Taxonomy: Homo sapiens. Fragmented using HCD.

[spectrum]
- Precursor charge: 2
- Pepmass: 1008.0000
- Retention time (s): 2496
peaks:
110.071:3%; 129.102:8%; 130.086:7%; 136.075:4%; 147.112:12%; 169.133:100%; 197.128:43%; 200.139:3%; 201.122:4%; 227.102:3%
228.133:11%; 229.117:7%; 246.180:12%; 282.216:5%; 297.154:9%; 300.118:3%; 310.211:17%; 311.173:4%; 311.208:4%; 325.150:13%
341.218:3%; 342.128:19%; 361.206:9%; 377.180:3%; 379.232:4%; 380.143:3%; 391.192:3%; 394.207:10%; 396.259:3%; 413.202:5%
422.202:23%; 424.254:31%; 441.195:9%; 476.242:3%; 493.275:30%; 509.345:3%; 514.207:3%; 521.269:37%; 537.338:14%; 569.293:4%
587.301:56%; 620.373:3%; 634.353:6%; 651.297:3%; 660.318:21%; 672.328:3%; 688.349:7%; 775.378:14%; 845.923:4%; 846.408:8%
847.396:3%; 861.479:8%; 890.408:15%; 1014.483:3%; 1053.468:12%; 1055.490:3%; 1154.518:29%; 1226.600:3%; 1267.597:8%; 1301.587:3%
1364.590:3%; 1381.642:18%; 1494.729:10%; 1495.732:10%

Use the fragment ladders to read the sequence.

The neutral mass calculated from the precursor m/z 1008.0000 and charge 2+ is 2013.985 Da.

The y series is read from the C-terminus and starts from water plus a proton (19.018):
y1 147.112: +128.094 = K
y2 246.180: +99.068 = V
y3 361.206: +115.026 = D
y5 587.301: +226.095 = a gap consistent with E + P
y6 688.349: +101.048 = T
y7 775.378: +87.029 = S
y8 890.408: +115.030 = D
y9 1053.468: +163.060 = Y
y10 1154.518: +101.050 = T
y11 1267.597: +113.079 = L/I
y12 1381.642: +114.045 = N
y13 1494.729: +113.087 = L/I
Going from the last y ion to the whole peptide (MH+): 520.26 = a gap that this step does not resolve

From a start of one proton (1.007), the b ions read from the N-terminal end:
b? 325.150: +324.143 = a gap that this step does not resolve
b? 422.202: +97.052 = P
b? 521.269: +99.067 = V
b? 634.353: +113.084 = L/I
b? 861.479: +227.126 = a gap consistent with A + R, or L/I + N, or Q + V

Combined: {324.143}PVLNLTYDST{226.095}DVK. These steps give only the mass of each gap. L is written for L/I.

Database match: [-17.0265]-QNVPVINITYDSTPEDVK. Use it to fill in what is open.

- [-17.0265]-QNV: calculated 324.143, observed 324.143
- PE: calculated 226.095, observed 226.095
Total: 2013.990 Da calculated, 2013.985 Da from the precursor.

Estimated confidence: confident, 99%
Fragment ions: {"129.10": "y1-H2O", "130.09": "y1-NH3", "136.08": "immonium Y", "147.11": "y1", "169.13": "internal VP-CO", "197.13": "internal VP", "200.14": "internal IN-CO", "227.10": "internal PE", "228.13": "internal IN", "246.18": "y2", "297.15": "a3", "310.21": "internal PVI", "325.15": "b3", "341.22": "internal INI", "342.13": "internal PED", "361.21": "y3", "380.14": "internal TYD", "394.21": "a4", "422.20": "b4", "424.25": "internal PVIN", "441.20": "internal PEDV", "493.28": "a5", "521.27": "b5", "537.34": "internal PVINI", "569.29": "y5-H2O", "587.30": "y5", "634.35": "b6", "688.35": "y6", "775.38": "y7", "845.92": "y15²⁺", "861.48": "b8", "890.41": "y8", "1053.47": "y9", "1154.52": "y10", "1267.60": "y11", "1381.64": "y12", "1494.73": "y13", "1495.73": "y13 isotope"}